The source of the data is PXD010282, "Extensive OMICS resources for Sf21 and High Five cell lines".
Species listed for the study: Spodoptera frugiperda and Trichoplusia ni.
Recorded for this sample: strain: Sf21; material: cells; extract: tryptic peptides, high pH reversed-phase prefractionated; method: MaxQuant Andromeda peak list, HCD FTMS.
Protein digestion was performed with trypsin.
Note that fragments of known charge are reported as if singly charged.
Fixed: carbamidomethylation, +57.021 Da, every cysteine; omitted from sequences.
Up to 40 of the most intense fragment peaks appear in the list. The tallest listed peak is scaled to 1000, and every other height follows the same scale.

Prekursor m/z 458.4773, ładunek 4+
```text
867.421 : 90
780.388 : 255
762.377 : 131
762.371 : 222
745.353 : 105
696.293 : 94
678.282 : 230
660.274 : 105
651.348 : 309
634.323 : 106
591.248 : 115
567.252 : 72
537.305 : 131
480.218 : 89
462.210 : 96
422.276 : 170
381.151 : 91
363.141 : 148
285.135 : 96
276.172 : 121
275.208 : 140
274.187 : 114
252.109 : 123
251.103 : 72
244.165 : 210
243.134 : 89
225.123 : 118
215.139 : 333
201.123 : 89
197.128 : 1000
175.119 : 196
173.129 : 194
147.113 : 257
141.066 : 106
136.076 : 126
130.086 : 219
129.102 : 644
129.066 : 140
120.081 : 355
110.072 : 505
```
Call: ELENHVESLENDFKK
Confidence: near certain
Modified residues: none | Molecular formula: C79H123N21O29 | Precursor error: +0.3 ppm | Protein match: Protein disulfide-isomerase A6 homolog (LOC118268073, A0A9R0EJ32) | Position in protein: 54-68 | Precursor neutral mass: 1829.880 Da | Order taken from the database: E1-L2, E3-L9
Interpreted peaks: 129.10 y1-H2O+, 110.07 immonium H, 120.08 immonium F, 215.14 a2+, 651.35 y5+, 147.11 y1+, 780.39 y6+, 130.09 y1-NH3+, 422.28 y3+, 363.14 internal ENH-H2O, 275.21 y2+, 537.31 y4+, 762.38 y6-H2O+, 225.12 b2-H2O+, 634.32 y5-NH3+, 381.15 internal ENH, 480.22 internal ENHV, 243.13 b2+